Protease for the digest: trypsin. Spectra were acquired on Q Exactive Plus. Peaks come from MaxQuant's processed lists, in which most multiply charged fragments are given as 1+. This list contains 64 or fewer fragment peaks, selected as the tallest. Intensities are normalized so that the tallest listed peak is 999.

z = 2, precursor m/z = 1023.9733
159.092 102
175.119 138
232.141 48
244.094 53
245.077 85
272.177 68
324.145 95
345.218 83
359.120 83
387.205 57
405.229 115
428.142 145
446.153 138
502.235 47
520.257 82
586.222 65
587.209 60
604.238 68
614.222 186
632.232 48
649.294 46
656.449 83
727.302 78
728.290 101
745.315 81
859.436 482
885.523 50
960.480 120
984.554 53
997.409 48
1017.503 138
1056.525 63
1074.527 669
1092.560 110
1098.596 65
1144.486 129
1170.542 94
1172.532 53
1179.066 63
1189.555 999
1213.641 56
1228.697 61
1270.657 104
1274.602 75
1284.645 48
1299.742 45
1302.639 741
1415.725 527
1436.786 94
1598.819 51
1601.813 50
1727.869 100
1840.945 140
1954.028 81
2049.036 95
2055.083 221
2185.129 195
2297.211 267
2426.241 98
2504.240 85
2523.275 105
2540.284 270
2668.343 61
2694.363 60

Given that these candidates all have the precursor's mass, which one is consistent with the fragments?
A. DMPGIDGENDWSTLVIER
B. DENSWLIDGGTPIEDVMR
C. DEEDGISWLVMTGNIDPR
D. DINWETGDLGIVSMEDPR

Option B, DENSWLIDGGTPIEDVMR.

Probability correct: 99%
Annotated peaks: y11+ 1189.555 | y12+ 1302.639 | y10+ 1074.527 | y13+ 1415.725 | y7+ 859.436 | b5-H2O+ 614.222 | b4-H2O+ 428.142 | b4+ 446.153 | y9+ 1017.503 | y1+ 175.119 | y8+ 960.480 | y3+ 405.229 | immonium W 159.092 | b6-NH3+ 728.290 | b2+ 245.077 | b3+ 359.120 | y4+ 520.257 | b6+ 745.315 | b6-H2O+ 727.302 | a5+ 604.238 | y10-H2O+ 1056.525 | int SWL 387.205 | y11-NH3+ 1172.532 | int EN 244.094 | y14+ 1601.813 | b5+ 632.232 | y5+ 649.294